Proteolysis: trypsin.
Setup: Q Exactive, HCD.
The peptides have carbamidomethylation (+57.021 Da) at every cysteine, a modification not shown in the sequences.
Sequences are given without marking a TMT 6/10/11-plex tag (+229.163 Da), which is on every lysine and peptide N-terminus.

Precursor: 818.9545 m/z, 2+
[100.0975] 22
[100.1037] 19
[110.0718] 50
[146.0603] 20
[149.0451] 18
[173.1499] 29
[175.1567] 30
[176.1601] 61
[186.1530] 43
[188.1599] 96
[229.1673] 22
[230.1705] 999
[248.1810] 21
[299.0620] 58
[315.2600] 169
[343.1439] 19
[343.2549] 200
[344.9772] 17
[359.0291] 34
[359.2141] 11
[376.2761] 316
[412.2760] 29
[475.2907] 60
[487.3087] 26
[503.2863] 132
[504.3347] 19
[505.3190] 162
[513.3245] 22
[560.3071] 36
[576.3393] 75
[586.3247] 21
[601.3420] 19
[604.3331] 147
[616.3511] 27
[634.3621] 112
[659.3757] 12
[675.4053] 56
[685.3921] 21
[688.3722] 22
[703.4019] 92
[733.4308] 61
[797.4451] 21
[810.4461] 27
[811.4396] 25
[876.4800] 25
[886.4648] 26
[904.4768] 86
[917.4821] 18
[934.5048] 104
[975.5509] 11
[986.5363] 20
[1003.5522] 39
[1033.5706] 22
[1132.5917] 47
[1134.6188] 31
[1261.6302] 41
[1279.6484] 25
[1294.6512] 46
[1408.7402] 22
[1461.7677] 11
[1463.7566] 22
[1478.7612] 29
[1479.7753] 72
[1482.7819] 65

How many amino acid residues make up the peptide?
Residue count: 10.

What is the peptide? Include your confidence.
LCTVNSVEEK - 0.99

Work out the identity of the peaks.
230.1705 intact tag, 315.2600 a1+, 343.2549 b1+, 376.2761 y1+, 475.2907 a2+, 487.3087 y2-H2O+, 503.2863 b2+, 505.3190 y2+, 576.3393 a3+, 586.3247 b3-H2O+, 604.3331 b3+, 616.3511 y3-H2O+, 634.3621 y3+, 675.4053 a4+, 685.3921 b4-H2O+, 703.4019 b4+, 733.4308 y4+, 810.4461 precursor-NH3++, 876.4800 a6+, 886.4648 b6-H2O+, 904.4768 b6+, 917.4821 y6-NH3+, 934.5048 y6+, 975.5509 a7+, 1003.5522 b7+, 1033.5706 y7+, 1132.5917 b8+, 1134.6188 y8+, 1261.6302 b9+, 1294.6512 y9+

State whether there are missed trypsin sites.
No, none.

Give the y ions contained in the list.
y1, y2, y3, y4, y6, y7, y8 and y9.

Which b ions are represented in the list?
b1, b2, b3, b4, b6, b7, b8 and b9.